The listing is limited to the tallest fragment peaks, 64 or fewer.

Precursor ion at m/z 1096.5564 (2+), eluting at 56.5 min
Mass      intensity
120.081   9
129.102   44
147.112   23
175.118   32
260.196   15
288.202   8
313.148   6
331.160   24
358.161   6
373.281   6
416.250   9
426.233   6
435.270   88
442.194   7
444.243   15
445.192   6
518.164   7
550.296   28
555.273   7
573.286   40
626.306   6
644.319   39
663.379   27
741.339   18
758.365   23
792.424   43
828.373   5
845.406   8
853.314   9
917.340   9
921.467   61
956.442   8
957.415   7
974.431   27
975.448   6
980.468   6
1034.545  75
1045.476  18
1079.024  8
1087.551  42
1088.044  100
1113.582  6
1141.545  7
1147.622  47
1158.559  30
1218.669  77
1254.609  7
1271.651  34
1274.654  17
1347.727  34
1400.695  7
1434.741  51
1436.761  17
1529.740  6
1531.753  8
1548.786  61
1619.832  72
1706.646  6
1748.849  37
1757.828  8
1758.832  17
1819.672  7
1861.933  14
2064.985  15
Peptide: KSDLEANVEATLQ[+0.9840]EIDFLR
Match confidence: 50%
Other candidates: KSDLEANVEALTQ[+0.9840]EIDFLR, 25%
Two adjacent residues could be the other way round.
Assigned peaks, taking the likeliest candidate: 120.08 [immonium F] | 175.12 [y1] | 288.20 [y2] | 313.15 [b3-18] | 331.16 [b3] | 358.16 [int. DLE] | 416.25 [a4] | 426.23 [b4-18] | 435.27 [y3] | 444.24 [b4] | 445.19 [int. SDLE] | 550.30 [y4] | 555.27 [b5-18] | 573.29 [b5] | 626.31 [b6-18] | 644.32 [b6] | 663.38 [y5] | 741.34 [b7-17] | 758.37 [b7] | 792.42 [y6] | 921.47 [y7] | 980.47 [y17-17^2] | 1034.55 [y8] | 1087.55 [p-18^2] | 1088.04 [p-17^2] | 1158.56 [b11] | 1254.61 [b12-17] | 1271.65 [b12] | 1400.70 [b13] | 1434.74 [y12] | 1529.74 [b14] | 1531.75 [y13-17] | 1548.79 [y13] | 1619.83 [y14] | 1748.85 [y15] | 1757.83 [b16] | 1861.93 [y16]

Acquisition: The sample was prepared from Homo sapiens. Proteolysis: trypsin. Fragmentation used: HCD.